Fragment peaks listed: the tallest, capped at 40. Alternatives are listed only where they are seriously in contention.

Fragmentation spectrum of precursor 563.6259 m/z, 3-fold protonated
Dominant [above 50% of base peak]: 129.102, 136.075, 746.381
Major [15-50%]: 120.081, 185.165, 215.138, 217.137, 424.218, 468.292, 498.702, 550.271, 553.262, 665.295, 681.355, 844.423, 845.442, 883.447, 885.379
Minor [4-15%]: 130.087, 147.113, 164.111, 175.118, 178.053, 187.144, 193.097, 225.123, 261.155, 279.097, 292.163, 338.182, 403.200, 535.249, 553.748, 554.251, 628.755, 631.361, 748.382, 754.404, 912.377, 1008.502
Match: RTPLYDVYKEYGGK, 0.99
Mods: none; Calculated monoisotopic mass: 1687.8570 Da; Precursor mass error: -0.7 ppm; Matched intensity: 61%; Backbone bonds with an ion: 9 of 13; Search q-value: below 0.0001; Protein match: Aminomethyltransferase (gcvT, A0ABN3ZFM5); Taxon: Bacillus atrophaeus
Peak annotations:
m/z 129.102: y1-H2O
m/z 130.087: y1-NH3
m/z 136.075: Imm-Y
m/z 147.113: y1
m/z 261.155: y3
m/z 279.097: int YD
m/z 292.163: int YK
m/z 338.182: b3-NH3
m/z 424.218: y4
m/z 468.292: b4
m/z 535.249: y5-H2O
m/z 553.262: y5
m/z 631.361: b5
m/z 681.355: y6
m/z 746.381: b6
m/z 844.423: y7
m/z 845.442: b7
m/z 1008.502: b8

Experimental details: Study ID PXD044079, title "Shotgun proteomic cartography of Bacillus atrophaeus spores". The sample material stems from Bacillus atrophaeus ATCC 9372. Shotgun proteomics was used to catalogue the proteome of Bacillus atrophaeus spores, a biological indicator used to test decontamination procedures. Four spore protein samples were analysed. Sample conditions: strain: ATCC 9372; material: spores; extract: SDS-PAGE single band, trypsin digest. Digestion protease: trypsin. MS instrument: Q Exactive HF.